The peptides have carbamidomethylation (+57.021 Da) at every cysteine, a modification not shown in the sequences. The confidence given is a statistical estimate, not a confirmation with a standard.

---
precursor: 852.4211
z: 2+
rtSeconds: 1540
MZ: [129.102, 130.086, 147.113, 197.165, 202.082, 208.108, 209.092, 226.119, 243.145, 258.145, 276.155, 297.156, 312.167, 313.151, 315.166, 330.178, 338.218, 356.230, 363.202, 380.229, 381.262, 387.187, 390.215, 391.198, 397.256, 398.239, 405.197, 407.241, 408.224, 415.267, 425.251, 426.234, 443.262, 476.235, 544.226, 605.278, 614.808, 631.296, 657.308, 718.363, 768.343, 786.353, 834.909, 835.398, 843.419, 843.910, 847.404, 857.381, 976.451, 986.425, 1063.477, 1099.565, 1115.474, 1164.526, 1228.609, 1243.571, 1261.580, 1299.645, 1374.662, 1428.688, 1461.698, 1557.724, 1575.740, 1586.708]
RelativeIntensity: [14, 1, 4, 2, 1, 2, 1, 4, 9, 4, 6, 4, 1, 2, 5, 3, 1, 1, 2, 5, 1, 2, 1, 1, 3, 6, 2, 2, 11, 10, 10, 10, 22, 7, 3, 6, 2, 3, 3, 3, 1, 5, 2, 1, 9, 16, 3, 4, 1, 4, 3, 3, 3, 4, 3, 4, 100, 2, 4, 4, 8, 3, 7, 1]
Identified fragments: 147.113 y1, 276.155 y2, 405.197 y3, 476.235 y4, 605.278 y5, 718.363 y6, 847.404 y7, 976.451 y8, 1063.477 y9, 1164.526 y10, 1261.580 y11, 631.296 y11^2+, 1374.662 y12, 1461.698 y13, 1575.740 y14, 243.145 b2, 330.178 b3, 443.262 b4, 1099.565 b10, 1228.609 b11, 614.808 b11^2+, 1299.645 b12, 1428.688 b13, 1557.724 b14, 129.102 y1-H2O, 130.086 y1-NH3, 258.145 y2-H2O, 387.187 y3-H2O, 1243.571 y11-H2O, 226.119 b2-NH3, 312.167 b3-H2O, 313.151 b3-NH3, 425.251 b4-H2O, 426.234 b4-NH3, 415.267 a4, 843.419 precursor-H2O^2+, 843.910 precursor-NH3^2+, 202.082 int. NS, 297.156 int. NSI-H2O, 315.166 int. NSI, 544.226 int. PTSEE, 657.308 int. PTSEEI
Best candidate: KNSIPTSEEIEAEEK (confidence 99%)
Calculated mass: 1702.8261 Da
Error: +0.9 ppm
Intensity explained: 84%
Order not shown by the fragments: none

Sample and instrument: Conditions of this sample: run type: standard. How were the ions fragmented? By HCD. Origin: chemical peptide synthesis.